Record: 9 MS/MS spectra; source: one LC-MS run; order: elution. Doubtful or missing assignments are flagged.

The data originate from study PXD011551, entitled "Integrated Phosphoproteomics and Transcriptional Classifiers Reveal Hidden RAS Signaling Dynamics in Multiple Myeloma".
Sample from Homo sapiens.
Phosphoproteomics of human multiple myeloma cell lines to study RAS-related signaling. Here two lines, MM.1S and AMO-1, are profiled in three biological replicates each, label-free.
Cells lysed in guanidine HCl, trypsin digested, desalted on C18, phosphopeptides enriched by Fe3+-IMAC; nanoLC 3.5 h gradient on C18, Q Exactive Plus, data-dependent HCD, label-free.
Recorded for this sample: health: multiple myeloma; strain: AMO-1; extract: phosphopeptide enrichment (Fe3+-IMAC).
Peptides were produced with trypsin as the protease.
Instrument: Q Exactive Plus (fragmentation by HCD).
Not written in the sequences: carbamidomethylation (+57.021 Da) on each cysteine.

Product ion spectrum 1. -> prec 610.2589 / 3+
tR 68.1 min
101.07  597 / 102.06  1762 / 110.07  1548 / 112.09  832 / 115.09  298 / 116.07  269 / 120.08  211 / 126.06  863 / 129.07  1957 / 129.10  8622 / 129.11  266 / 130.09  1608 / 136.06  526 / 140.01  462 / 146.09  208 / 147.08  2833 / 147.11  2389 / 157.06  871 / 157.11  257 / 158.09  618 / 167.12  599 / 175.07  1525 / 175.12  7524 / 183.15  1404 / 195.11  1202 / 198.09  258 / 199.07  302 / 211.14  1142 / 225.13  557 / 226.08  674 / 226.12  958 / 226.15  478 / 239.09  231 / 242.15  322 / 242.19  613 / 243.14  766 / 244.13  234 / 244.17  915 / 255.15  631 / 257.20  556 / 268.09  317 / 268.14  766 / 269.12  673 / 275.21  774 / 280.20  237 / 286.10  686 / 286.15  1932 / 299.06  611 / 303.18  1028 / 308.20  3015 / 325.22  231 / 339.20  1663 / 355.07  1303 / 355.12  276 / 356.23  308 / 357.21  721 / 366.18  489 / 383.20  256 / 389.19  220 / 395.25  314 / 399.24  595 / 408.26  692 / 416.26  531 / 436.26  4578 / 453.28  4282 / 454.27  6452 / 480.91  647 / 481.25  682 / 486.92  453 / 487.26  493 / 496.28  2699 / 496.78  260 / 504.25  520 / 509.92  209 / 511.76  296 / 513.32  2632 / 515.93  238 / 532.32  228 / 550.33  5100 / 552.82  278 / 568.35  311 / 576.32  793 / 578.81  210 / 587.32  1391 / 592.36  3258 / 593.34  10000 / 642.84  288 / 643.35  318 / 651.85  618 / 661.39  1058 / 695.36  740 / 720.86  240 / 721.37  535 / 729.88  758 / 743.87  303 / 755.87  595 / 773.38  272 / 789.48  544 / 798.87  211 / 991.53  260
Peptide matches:
  SSS(+79.97)SES(+79.97)LSDKGSELKK, 60%
  S(+79.97)SSSES(+79.97)LSDKGSELKK, 20%
  SS(+79.97)SSES(+79.97)LSDKGSELKK, 15%
  SSSS(+79.97)ES(+79.97)LSDKGSELKK, 5%
The peaks do not settle the modification site.
Identified fragments under the best match: {"147.11": "y1", "275.21": "y2", "661.39": "y6", "789.48": "y7", "395.25": "y7 2+", "991.53": "y9", "496.28": "y9 2+", "552.82": "y10 2+", "175.07": "b2", "129.10": "y1-H2O", "130.09": "y1-NH3", "257.20": "y2-H2O", "587.32": "y11-H3PO4 2+", "651.85": "y12-H3PO4 2+", "695.36": "y13-H3PO4 2+", "157.06": "b2-H2O", "147.08": "a2", "102.06": "imm E"}

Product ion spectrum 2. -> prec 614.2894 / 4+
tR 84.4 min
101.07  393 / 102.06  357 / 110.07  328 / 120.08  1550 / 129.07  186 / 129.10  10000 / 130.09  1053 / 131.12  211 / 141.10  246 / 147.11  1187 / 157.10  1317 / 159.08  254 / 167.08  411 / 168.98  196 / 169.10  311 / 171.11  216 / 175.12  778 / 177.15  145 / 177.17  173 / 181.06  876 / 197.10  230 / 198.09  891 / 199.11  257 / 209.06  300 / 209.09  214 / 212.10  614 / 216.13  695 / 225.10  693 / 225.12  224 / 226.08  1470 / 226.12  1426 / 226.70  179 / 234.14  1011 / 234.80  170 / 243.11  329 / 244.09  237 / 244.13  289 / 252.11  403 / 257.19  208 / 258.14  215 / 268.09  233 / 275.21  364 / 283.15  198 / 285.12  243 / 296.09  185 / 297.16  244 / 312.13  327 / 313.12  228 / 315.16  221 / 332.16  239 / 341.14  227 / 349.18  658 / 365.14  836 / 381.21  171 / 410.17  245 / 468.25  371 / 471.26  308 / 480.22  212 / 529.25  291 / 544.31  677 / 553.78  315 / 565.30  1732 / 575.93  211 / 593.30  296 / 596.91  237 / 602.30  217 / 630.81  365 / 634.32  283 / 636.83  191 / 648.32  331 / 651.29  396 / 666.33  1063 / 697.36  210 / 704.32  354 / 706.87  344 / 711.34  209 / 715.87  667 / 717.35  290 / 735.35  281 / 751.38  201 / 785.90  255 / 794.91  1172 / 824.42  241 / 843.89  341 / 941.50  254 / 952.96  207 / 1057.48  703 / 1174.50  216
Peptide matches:
  QNSPAGNKENIKPNETS(+79.97)PSFSK, 80%
  QNSPAGNKENIKPNET(+79.97)SPSFSK, 10%
The peaks do not settle the modification site.
Identified fragments under the best match: {"147.11": "y1", "234.14": "y2", "381.21": "y3", "468.25": "y4", "565.30": "y5", "283.15": "y5 2+", "651.29": "y11 2+", "243.11": "b2", "129.10": "y1-H2O", "130.09": "y1-NH3", "216.13": "y2-H2O", "226.12": "y4-NH3 2+", "634.32": "y6-H3PO4", "602.30": "y11-H3PO4 2+", "715.87": "y13-H3PO4 2+", "225.10": "b2-H2O", "226.08": "b2-NH3", "312.13": "b3-H2O", "313.12": "b3-NH3", "410.17": "b4-NH3", "480.22": "b5-H2O", "101.07": "a1", "341.14": "internal-PNE", "102.06": "imm E", "120.08": "imm F"}

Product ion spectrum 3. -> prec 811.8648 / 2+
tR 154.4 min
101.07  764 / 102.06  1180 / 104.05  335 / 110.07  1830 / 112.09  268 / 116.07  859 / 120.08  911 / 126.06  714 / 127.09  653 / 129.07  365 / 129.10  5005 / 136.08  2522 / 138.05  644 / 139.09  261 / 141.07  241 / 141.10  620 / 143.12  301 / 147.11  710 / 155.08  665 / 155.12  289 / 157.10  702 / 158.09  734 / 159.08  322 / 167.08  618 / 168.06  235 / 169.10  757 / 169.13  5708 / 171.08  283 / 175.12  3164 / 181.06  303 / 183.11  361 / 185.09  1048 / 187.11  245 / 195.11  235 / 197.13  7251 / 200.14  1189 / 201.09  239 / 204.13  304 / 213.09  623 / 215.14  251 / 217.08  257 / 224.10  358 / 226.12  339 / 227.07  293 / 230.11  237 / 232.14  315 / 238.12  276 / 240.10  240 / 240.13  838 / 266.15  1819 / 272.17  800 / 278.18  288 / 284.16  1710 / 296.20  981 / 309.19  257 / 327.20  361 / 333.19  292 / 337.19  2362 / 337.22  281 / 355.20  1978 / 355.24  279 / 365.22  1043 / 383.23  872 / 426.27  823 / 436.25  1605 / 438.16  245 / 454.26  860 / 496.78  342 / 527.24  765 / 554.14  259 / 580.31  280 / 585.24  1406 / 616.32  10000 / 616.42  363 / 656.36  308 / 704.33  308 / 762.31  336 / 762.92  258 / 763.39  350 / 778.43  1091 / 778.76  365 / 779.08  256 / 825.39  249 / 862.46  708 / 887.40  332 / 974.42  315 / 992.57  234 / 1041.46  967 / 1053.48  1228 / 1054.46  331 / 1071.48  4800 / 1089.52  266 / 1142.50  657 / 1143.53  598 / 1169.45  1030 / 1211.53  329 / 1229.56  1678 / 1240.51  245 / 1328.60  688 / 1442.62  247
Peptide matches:
  VPVSAPSS(+79.97)SDPWTGR, 40%
  VPVSAPSSS(+79.97)DPWTGR, 35%
  VPVSAPS(+79.97)SSDPWTGR, 20%
The peaks do not settle the modification site.
Identified fragments under the best match: {"175.12": "y1", "232.14": "y2", "333.19": "y3", "616.32": "y5", "1169.45": "y10", "585.24": "y10 2+", "1240.51": "y11", "197.13": "b2", "296.20": "b3", "383.23": "b4", "454.26": "b5", "158.09": "y1-NH3", "887.40": "y8-H3PO4", "974.42": "y9-H3PO4", "1071.48": "y10-H3PO4", "1142.50": "y11-H3PO4", "1229.56": "y12-H3PO4", "1328.60": "y13-H3PO4", "278.18": "b3-H2O", "365.22": "b4-H2O", "436.25": "b5-H2O", "169.13": "a2", "355.24": "a4", "426.27": "a5", "141.07": "internal-SA-H2O", "141.10": "internal-AP-CO", "157.10": "internal-PS-CO", "159.08": "internal-SA", "167.08": "internal-PS-H2O", "169.10": "internal-AP", "185.09": "internal-PS", "187.11": "internal-VS", "213.09": "internal-DP", "266.15": "internal-PVS-H2O", "284.16": "internal-PVS", "355.20": "internal-PVSA", "112.09": "imm R-NH3"}

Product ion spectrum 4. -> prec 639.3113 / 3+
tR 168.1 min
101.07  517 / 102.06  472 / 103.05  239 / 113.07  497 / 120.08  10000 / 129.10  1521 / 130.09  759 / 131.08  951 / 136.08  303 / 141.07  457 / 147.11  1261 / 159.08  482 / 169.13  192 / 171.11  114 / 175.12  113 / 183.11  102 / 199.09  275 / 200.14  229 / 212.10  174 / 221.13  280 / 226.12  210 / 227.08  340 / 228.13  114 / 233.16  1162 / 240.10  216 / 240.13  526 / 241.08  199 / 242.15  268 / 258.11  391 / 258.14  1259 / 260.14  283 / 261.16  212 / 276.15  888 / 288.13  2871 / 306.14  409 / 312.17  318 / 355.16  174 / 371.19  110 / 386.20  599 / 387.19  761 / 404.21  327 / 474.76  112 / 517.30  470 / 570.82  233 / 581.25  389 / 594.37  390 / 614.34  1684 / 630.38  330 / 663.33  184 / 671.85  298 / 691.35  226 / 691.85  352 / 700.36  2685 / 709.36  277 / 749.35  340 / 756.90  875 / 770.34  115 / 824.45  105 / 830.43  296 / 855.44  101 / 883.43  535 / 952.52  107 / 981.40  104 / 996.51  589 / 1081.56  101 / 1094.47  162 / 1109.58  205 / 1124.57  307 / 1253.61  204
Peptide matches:
  GTFLGDSGS(+79.97)REVLLQEK, 85%
  GTFLGDS(+79.97)GSREVLLQEK, 15%
The peaks do not settle the modification site.
Theoretical neutral mass: 1914.9088 Da; Bonds covered: 8 of 16
Identified fragments under the best match: {"147.11": "y1", "276.15": "y2", "404.21": "y3", "517.30": "y4", "630.38": "y5", "749.35": "y13 2+", "159.08": "b2", "306.14": "b3", "129.10": "y1-H2O", "130.09": "y1-NH3", "258.14": "y2-H2O", "386.20": "y3-H2O", "387.19": "y3-NH3", "570.82": "y10-H3PO4 2+", "614.34": "y11-H3PO4 2+", "671.85": "y12-H3PO4 2+", "700.36": "y13-H3PO4 2+", "756.90": "y14-H3PO4 2+", "830.43": "y15-H3PO4 2+", "141.07": "b2-H2O", "288.13": "b3-H2O", "131.08": "a2", "171.11": "internal-LG", "233.16": "internal-FL-CO", "240.10": "internal-QE-H2O", "242.15": "internal-LQ", "258.11": "internal-QE", "261.16": "internal-FL", "371.19": "internal-LQE", "101.07": "imm Q", "102.06": "imm E", "120.08": "imm F"}

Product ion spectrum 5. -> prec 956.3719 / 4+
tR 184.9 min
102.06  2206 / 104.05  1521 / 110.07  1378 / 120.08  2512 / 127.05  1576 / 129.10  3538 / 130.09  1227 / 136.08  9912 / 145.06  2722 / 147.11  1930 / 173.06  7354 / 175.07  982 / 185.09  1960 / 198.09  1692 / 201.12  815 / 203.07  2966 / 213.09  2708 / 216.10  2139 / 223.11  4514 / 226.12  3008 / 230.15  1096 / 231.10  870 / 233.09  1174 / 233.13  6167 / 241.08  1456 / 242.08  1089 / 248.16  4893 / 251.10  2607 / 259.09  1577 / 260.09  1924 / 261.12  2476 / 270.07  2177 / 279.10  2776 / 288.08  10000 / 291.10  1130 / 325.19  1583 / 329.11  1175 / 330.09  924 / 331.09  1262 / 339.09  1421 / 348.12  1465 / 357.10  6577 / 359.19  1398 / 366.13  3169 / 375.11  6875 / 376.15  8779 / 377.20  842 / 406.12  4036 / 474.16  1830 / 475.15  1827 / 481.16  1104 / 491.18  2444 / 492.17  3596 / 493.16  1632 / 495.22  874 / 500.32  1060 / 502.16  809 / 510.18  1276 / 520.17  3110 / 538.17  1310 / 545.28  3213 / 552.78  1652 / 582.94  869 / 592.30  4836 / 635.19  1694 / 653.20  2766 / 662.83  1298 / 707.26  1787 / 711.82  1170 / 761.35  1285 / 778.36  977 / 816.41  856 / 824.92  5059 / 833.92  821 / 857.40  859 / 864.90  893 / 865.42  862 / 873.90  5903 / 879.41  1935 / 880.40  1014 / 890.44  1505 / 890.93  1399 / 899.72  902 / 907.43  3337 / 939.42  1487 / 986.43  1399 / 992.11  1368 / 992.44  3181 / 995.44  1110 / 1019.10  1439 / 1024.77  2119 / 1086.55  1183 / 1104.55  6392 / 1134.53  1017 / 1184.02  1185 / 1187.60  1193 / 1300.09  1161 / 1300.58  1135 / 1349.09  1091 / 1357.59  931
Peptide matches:
  DGDSYDPY(+79.97)DFSDTEEEMPQVHT(+79.97)PKTADSQETK, 50%
  DGDSYDPYDFS(+79.97)DTEEEMPQVHT(+79.97)PKTADSQETK, 40%
  DGDSYDPYDFSDT(+79.97)EEEMPQVHT(+79.97)PKTADSQETK, 5%
The peaks do not settle the modification site.
Identified fragments under the best match: {"147.11": "y1", "248.16": "y2", "377.20": "y3", "592.30": "y5", "778.36": "y7", "879.41": "y8", "1104.55": "y10", "552.78": "y10 2+", "711.82": "y12 2+", "761.35": "y13 2+", "873.90": "y15 2+", "582.94": "y15 3+", "939.42": "y16 2+", "173.06": "b2", "288.08": "b3", "375.11": "b4", "538.17": "b5", "653.20": "b6", "129.10": "y1-H2O", "130.09": "y1-NH3", "230.15": "y2-H2O", "359.19": "y3-H2O", "1187.60": "y11-H3PO4", "662.83": "y12-H3PO4 2+", "824.92": "y15-H3PO4 2+", "864.90": "y15-H2O 2+", "890.44": "y16-H3PO4 2+", "995.44": "y17-NH3 2+", "1134.53": "y20-H3PO4 2+", "270.07": "b3-H2O", "357.10": "b4-H2O", "520.17": "b5-H2O", "635.19": "b6-H2O", "145.06": "a2", "260.09": "a3", "510.18": "a5", "175.07": "internal-DS-CO", "185.09": "internal-DP-CO", "198.09": "internal-SQ-H2O", "203.07": "internal-DS", "213.09": "internal-DP", "216.10": "internal-SQ", "223.11": "internal-SY-CO", "226.12": "internal-PQ", "231.10": "internal-TE", "233.09": "internal-SY-H2O", "241.08": "internal-EE-H2O", "251.10": "internal-SY", "259.09": "internal-EE", "279.10": "internal-YD", "325.19": "internal-PQV", "348.12": "internal-DSY-H2O", "366.13": "internal-DSY", "376.15": "internal-YDP", "481.16": "internal-DSYD", "102.06": "imm E", "104.05": "imm M", "110.07": "imm H", "120.08": "imm F", "136.08": "imm Y"}

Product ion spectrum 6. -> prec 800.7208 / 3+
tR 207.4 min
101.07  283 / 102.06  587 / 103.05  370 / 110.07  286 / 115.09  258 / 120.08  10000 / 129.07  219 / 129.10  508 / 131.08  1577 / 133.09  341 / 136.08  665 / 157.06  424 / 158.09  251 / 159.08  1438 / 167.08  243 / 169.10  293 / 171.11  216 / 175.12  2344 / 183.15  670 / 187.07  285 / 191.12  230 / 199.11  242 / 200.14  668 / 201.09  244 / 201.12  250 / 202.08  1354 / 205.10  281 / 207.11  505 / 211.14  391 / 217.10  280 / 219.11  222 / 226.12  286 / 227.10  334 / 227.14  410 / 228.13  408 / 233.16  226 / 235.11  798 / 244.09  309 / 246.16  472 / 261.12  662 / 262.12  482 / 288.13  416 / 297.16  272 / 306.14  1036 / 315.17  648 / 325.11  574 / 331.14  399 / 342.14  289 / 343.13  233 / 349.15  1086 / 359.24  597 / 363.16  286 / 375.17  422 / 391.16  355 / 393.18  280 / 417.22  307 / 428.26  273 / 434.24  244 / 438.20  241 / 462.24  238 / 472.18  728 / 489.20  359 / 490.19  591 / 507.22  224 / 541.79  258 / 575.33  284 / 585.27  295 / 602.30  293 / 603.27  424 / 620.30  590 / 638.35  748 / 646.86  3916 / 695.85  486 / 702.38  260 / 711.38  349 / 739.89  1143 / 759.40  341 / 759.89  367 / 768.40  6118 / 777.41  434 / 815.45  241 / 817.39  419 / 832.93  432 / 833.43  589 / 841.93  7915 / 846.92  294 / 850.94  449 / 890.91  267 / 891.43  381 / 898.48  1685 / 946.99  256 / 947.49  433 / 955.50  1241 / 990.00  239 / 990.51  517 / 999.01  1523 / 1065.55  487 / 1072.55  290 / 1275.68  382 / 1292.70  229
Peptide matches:
  SAFSNLFGGEPLSYTRFS(+79.97)LAR, 80%
  SAFSNLFGGEPLS(+79.97)YTRFSLAR, 10%
  SAFSNLFGGEPLSYT(+79.97)RFSLAR, 5%
The peaks do not settle the modification site.
Identified fragments under the best match: {"175.12": "y1", "246.16": "y2", "359.24": "y3", "695.85": "y11 2+", "817.39": "y14 2+", "159.08": "b2", "306.14": "b3", "393.18": "b4", "507.22": "b5", "620.30": "b6", "158.09": "y1-NH3", "428.26": "y4-H3PO4", "575.33": "y5-H3PO4", "541.79": "y9-H3PO4 2+", "1292.70": "y11-H3PO4", "646.86": "y11-H3PO4 2+", "711.38": "y12-H3PO4 2+", "739.89": "y13-H3PO4 2+", "768.40": "y14-H3PO4 2+", "841.93": "y15-H3PO4 2+", "898.48": "y16-H3PO4 2+", "955.50": "y17-H3PO4 2+", "999.01": "y18-H3PO4 2+", "1072.55": "y19-H3PO4 2+", "288.13": "b3-H2O", "375.17": "b4-H2O", "489.20": "b5-H2O", "490.19": "b5-NH3", "603.27": "b6-NH3", "131.08": "a2", "183.15": "internal-PL-CO", "187.07": "internal-GE", "191.12": "internal-AF-CO", "199.11": "internal-EP-CO", "200.14": "internal-NL-CO", "201.12": "internal-LS", "202.08": "internal-SN", "205.10": "internal-FG", "207.11": "internal-FS-CO", "211.14": "internal-PL", "217.10": "internal-FS-H2O", "219.11": "internal-AF", "227.10": "internal-EP", "228.13": "internal-NL", "235.11": "internal-FS", "244.09": "internal-GGE", "262.12": "internal-FGG", "297.16": "internal-SNL-H2O", "315.17": "internal-SNL", "331.14": "internal-FSN-H2O", "349.15": "internal-FSN", "391.16": "internal-FGGE", "462.24": "internal-FSNL", "102.06": "imm E", "120.08": "imm F", "136.08": "imm Y"}

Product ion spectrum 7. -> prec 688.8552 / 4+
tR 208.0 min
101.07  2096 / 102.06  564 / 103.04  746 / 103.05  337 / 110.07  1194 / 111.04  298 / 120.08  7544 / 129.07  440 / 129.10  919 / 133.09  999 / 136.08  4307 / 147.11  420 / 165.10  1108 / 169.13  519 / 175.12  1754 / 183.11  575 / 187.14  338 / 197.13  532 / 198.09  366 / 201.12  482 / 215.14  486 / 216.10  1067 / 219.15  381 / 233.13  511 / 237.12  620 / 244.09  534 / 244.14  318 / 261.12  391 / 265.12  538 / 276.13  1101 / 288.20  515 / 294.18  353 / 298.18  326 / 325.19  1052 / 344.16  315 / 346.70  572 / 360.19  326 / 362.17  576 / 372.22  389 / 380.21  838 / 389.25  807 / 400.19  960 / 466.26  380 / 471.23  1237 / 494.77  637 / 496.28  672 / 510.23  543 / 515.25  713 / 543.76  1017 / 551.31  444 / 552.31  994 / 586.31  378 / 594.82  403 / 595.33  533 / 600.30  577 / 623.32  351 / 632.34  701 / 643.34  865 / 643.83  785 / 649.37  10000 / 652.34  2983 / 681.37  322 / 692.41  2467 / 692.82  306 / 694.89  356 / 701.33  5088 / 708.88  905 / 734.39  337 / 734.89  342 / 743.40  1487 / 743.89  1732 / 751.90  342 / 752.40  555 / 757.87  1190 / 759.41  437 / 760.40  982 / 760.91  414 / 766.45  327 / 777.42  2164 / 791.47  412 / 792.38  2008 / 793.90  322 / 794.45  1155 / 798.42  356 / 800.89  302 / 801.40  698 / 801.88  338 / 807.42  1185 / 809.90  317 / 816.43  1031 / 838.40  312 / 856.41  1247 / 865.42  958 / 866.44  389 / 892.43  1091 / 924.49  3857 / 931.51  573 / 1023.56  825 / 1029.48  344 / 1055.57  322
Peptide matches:
  RSSS(+79.97)APLIHGLSDLSQVFQPYTLR, 40%
  RSS(+79.97)SAPLIHGLSDLSQVFQPYTLR, 40%
  RS(+79.97)SSAPLIHGLSDLSQVFQPYTLR, 5%
The peaks do not settle the modification site.
Identified fragments under the best match: {"175.12": "y1", "288.20": "y2", "389.25": "y3", "552.31": "y4", "649.37": "y5", "325.19": "y5 2+", "777.42": "y6", "924.49": "y7", "1023.56": "y8", "244.14": "b2", "892.43": "b8", "1029.48": "b9", "515.25": "b9 2+", "543.76": "b10 2+", "600.30": "b11 2+", "701.33": "b13 2+", "757.87": "b14 2+", "865.42": "b16 2+", "372.22": "y3-NH3", "632.34": "y5-NH3", "759.41": "y6-H2O", "760.40": "y6-NH3", "380.21": "y6-H2O 2+", "400.19": "b4-H3PO4", "471.23": "b5-H3PO4", "681.37": "b7-H3PO4", "794.45": "b8-H3PO4", "931.51": "b9-H3PO4", "466.26": "b9-H3PO4 2+", "494.77": "b10-H3PO4 2+", "551.31": "b11-H3PO4 2+", "594.82": "b12-H3PO4 2+", "652.34": "b13-H3PO4 2+", "692.82": "b13-NH3 2+", "708.88": "b14-H3PO4 2+", "792.38": "b15-H2O 2+", "816.43": "b16-H3PO4 2+", "856.41": "b16-H2O 2+", "183.11": "internal-LS-H2O", "187.14": "internal-TL-CO", "197.13": "internal-TL-H2O", "198.09": "internal-SQ-H2O", "201.12": "internal-LS", "215.14": "internal-TL", "216.10": "internal-SQ", "233.13": "internal-PY-CO", "237.12": "internal-YT-CO", "261.12": "internal-PY", "265.12": "internal-YT", "276.13": "internal-FQ", "344.16": "internal-PYT-H2O", "362.17": "internal-PYT", "101.07": "imm Q", "110.07": "imm H", "120.08": "imm F", "136.08": "imm Y", "595.33": "b12-H3PO4 2+ iso1"}

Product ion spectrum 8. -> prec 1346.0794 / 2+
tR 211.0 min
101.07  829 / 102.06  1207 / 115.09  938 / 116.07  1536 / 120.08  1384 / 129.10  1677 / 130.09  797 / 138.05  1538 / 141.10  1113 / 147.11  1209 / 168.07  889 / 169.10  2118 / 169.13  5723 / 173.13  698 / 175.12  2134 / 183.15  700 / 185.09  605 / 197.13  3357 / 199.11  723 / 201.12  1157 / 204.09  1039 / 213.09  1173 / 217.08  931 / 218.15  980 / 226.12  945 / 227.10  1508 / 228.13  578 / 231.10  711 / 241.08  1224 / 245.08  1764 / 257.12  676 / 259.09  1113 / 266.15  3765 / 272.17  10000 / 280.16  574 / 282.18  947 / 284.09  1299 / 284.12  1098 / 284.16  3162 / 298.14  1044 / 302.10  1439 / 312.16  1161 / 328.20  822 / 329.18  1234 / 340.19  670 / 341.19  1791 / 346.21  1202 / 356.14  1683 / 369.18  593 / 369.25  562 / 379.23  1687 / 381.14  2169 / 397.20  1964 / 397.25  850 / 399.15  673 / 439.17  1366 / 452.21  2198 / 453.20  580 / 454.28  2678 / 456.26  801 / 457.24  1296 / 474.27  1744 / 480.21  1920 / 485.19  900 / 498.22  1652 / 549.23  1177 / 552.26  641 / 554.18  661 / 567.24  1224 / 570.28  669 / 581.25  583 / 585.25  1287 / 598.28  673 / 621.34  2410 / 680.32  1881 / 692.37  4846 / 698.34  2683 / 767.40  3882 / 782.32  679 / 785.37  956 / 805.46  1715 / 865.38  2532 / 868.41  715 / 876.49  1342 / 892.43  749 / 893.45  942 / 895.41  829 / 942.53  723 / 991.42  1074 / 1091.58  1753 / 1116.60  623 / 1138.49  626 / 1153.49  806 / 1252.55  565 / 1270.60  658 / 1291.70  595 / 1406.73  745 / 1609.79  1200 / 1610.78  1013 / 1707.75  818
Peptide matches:
  EGDPVSLSTPLETEFGS(+79.97)PSELS(+79.97)PR, 98%
Theoretical neutral mass: 2690.1402 Da; Bonds covered: 11 of 23
Identified fragments: {"175.12": "y1", "272.17": "y2", "439.17": "y3", "552.26": "y4", "865.38": "y7", "302.10": "b3", "399.15": "b4", "498.22": "b5", "585.25": "b6", "698.34": "b7", "785.37": "b8", "341.19": "y3-H3PO4", "454.28": "y4-H3PO4", "767.40": "y7-H3PO4", "991.42": "y9-H3PO4", "1138.49": "y10-H3PO4", "1707.75": "y15-H3PO4", "284.09": "b3-H2O", "381.14": "b4-H2O", "480.21": "b5-H2O", "567.24": "b6-H2O", "680.32": "b7-H2O", "868.41": "b9-H2O", "102.06": "a1", "266.15": "internal-PVS-H2O", "284.16": "internal-PVS", "312.16": "internal-DPV", "340.19": "internal-PLE", "369.18": "internal-GDPV", "397.25": "internal-PVSL", "570.28": "internal-PLETE", "120.08": "imm F"}

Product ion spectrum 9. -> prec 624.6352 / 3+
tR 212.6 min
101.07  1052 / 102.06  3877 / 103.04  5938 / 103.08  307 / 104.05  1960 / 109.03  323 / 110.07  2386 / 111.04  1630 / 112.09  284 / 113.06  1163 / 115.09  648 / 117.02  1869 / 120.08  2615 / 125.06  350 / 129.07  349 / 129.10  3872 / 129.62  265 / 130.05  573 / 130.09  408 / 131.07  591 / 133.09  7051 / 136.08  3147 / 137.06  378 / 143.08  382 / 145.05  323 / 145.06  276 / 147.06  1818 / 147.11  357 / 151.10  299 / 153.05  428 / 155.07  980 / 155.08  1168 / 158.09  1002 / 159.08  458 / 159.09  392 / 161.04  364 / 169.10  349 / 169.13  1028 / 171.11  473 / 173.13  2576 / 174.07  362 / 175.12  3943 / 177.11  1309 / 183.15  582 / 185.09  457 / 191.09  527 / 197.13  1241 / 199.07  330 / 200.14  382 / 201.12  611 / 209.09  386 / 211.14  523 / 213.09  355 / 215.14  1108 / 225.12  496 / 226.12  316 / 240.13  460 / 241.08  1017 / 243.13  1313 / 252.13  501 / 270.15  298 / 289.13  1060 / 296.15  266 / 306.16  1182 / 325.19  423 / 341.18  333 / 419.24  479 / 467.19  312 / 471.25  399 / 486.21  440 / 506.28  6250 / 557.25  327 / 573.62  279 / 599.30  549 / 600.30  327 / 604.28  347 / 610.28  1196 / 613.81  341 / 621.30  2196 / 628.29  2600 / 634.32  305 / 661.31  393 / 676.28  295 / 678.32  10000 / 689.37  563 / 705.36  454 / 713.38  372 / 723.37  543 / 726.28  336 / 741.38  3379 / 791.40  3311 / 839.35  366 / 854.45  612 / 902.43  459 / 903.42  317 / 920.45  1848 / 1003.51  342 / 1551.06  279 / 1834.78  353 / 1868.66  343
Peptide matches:
  AALS(+79.97)SSELLELGDSLMR, 45%
  AALSSS(+79.97)ELLELGDSLMR, 25%
  AALSS(+79.97)SELLELGDSLMR, 25%
The peaks do not settle the modification site.
Identified fragments under the best match: {"175.12": "y1", "306.16": "y2", "419.24": "y3", "506.28": "y4", "621.30": "y5", "678.32": "y6", "791.40": "y7", "920.45": "y8", "143.08": "b2", "726.28": "b7", "839.35": "b8", "158.09": "y1-NH3", "289.13": "y2-NH3", "604.28": "y5-NH3", "902.43": "y8-H2O", "903.42": "y8-NH3", "325.19": "b4-H3PO4", "628.29": "b7-H3PO4", "741.38": "b8-H3PO4", "854.45": "b9-H3PO4", "115.09": "a2", "102.06": "imm E", "104.05": "imm M", "112.09": "imm R-NH3"}